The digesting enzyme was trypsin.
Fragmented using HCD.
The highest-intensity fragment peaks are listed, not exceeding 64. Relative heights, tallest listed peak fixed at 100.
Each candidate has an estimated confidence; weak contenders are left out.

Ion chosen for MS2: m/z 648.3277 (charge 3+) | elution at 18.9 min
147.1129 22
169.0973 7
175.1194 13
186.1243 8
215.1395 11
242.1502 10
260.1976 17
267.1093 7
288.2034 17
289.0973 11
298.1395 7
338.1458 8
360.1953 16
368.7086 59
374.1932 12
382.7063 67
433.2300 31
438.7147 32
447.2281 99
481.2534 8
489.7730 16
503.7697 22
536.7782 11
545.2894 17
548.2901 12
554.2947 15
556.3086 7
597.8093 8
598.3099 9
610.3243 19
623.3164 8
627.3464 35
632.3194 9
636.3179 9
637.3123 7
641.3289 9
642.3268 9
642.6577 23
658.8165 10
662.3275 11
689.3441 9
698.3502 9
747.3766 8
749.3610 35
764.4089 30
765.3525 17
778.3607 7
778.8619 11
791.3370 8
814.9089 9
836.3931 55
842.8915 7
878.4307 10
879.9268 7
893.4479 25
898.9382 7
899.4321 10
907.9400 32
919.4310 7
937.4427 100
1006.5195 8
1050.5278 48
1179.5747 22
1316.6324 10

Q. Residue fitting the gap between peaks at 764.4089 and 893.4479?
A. The observed gap, 129.0390, agrees with the residue mass of glutamate (E), 129.0426.

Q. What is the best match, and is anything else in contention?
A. KGELQAHEITSSNC(+57.02)QIK
Reliability: 99%

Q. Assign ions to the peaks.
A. 147.1129 -> y1+; 169.0973 -> b2-NH3+; 186.1243 -> b2+; 215.1395 -> IT internal; 242.1502 -> LQ internal; 260.1976 -> y2+; 267.1093 -> HE internal; 289.0973 -> C(+57.02)Q internal; 298.1395 -> b3-NH3+; 338.1458 -> AHE internal; 374.1932 -> b7-NH3++; 382.7063 -> b7++; 438.7147 -> b8-NH3++; 447.2281 -> b8++; 503.7697 -> b9++; 545.2894 -> b10-H2O++; 548.2901 -> y4+; 554.2947 -> b10++; 556.3086 -> b5+; 597.8093 -> b11++; 598.3099 -> b11++ M+1; 610.3243 -> b6-NH3+; 627.3464 -> b6+; 632.3194 -> b12-H2O++; 641.3289 -> b12++; 642.3268 -> precursor-H2O+++; 642.6577 -> precursor-NH3+++; 658.8165 -> y11++; 662.3275 -> y5+; 689.3441 -> b13-H2O++; 698.3502 -> b13++; 747.3766 -> b7-NH3+; 749.3610 -> y6+; 764.4089 -> b7+; 778.3607 -> b14++; 778.8619 -> b14++ M+1; 814.9089 -> y14++; 836.3931 -> y7+; 893.4479 -> b8+; 898.9382 -> b16++; 899.4321 -> y16-NH3++; 907.9400 -> y16++; 919.4310 -> y8-H2O+; 937.4427 -> y8+; 1050.5278 -> y9+; 1179.5747 -> y10+; 1316.6324 -> y11+

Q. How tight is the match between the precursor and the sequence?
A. The error is +1.8 ppm, given a calculated m/z of 648.3266.

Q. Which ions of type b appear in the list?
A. b2, b5, b6, b7, b8, b9, b10, b11, b12, b13, b14 and b16.

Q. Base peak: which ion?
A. m/z 937.4427 is identified as y8+, representing the last 8 residues (TSSNCQIK), charge 1+.